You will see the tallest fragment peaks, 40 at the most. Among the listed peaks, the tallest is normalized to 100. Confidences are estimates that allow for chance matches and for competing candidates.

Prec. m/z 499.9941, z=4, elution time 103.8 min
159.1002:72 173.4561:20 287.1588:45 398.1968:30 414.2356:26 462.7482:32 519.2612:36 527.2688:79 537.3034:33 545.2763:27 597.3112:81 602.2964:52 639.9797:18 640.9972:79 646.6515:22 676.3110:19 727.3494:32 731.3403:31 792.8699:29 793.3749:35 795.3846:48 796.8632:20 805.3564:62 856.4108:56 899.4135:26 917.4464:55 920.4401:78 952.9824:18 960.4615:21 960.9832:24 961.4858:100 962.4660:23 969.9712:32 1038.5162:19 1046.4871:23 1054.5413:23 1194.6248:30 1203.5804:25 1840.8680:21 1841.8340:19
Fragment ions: 159.1002 is z1 | 287.1588 is z2 | 537.3034 is z4 | 795.3846 is z6 | 398.1968 is z6²⁺ | 519.2612 is z8²⁺ | 597.3112 is z9²⁺ | 727.3494 is z11²⁺ | 792.8699 is z12²⁺ | 414.2356 is c4 | 545.2763 is c5 | 676.3110 is c6 | 805.3564 is c7 | 1203.5804 is c10 | 602.2964 is c10²⁺ | 731.3403 is c12²⁺ | 856.4108 is c14²⁺ | 920.4401 is c15²⁺ | 1038.5162 is z8+H | 1194.6248 is z9+H | 793.3749 is z12²⁺ isotope
Best match: ALDPMMEREIEELHQR (very strong, 99%)
Elemental formula: C83H137N25O28S2
Precursor mass error: -1.7 ppm
Backbone bonds with an ion: 9 of 15
From protein: Serine/threonine-protein kinase 3 (Stk3, Q9JI10)
Protein positions: 460-475
Organism: Mus musculus
Measured neutral mass: 1995.947 Da

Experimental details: The sample was sourced from Mus musculus. Experimental condition: run type: fraction series; strain: C57BL/6; material: hippocampus; extract: synaptosome fraction; treatment: DSSO cross-linking; fraction: SCX fraction 18. The peptides result from digestion with trypsin. Instrument = LTQ Orbitrap Elite; fragmentation = ETD.